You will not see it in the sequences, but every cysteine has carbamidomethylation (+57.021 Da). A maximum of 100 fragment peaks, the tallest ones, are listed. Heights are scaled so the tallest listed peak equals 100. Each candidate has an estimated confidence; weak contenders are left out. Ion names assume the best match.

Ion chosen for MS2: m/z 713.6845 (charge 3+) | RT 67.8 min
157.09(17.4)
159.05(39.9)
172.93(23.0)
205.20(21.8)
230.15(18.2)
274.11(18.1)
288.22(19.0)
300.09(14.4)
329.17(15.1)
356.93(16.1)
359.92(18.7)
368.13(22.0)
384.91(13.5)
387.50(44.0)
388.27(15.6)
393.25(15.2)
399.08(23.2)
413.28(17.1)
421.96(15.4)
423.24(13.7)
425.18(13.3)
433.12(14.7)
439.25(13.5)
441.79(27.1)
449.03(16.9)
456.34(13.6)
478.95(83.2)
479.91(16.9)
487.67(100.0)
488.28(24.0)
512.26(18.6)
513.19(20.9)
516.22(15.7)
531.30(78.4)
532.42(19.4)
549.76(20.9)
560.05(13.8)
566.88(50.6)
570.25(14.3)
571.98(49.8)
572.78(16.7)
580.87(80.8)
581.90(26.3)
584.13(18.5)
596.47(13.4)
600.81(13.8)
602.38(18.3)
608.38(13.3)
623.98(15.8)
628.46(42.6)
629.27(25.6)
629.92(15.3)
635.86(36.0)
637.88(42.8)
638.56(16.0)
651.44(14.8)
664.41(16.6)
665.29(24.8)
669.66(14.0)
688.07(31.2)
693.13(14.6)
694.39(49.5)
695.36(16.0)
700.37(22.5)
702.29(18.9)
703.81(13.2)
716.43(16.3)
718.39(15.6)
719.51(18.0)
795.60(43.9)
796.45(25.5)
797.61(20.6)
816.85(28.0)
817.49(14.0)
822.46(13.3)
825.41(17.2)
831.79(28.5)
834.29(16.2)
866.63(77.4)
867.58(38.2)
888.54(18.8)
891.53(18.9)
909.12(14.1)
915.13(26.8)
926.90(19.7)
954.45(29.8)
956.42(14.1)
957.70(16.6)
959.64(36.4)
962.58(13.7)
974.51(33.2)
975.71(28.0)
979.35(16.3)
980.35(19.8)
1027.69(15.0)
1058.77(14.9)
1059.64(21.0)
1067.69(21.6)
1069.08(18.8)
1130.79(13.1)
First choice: unidentified
Precursor neutral mass: 2138.032 Da

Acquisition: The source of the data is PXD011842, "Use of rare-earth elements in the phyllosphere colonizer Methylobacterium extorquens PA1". The biological material was derived from Methylorubrum extorquens PA1. Conditions of this sample: strain: PA1; material: bacterial cells. The protease here was trypsin. For these measurements the instrument was Orbitrap Fusion and fragmentation was done by HCD. Fragments were measured at unit resolution, so match them within 0.5 m/z.